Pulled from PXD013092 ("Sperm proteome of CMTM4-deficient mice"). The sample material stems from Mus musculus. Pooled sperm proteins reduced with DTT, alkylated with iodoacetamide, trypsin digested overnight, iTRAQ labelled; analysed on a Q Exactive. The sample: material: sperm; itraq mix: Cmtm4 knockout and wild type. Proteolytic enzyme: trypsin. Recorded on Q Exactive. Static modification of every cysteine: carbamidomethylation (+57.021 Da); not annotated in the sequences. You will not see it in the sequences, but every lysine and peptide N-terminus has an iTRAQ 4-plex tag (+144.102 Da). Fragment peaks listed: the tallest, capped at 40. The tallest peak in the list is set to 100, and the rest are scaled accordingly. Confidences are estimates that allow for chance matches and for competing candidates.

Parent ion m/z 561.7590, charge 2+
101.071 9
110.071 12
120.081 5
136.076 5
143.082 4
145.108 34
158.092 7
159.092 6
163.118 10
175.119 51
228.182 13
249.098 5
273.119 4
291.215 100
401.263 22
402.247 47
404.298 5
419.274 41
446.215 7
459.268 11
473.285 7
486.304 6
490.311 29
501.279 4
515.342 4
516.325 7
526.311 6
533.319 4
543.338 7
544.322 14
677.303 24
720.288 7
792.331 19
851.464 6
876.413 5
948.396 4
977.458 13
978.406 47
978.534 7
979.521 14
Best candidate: WDCNLDR
Probability correct: 0.99
Mods: only the fixed ones
Calculated mass: 1121.5046 Da
Error: -1.0 ppm
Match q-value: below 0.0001
Taxon: Mus musculus
Order not fixed by the main ion series: C3-N4, L5-D6
Marked peaks: tag ion (145.108), y1-NH3 (158.092), Imm-W (159.092), y1 (175.119), y2-NH3 (273.119), b2 (446.215), y5 (677.303), b4 (720.288), y6 (792.331), b6 (948.396)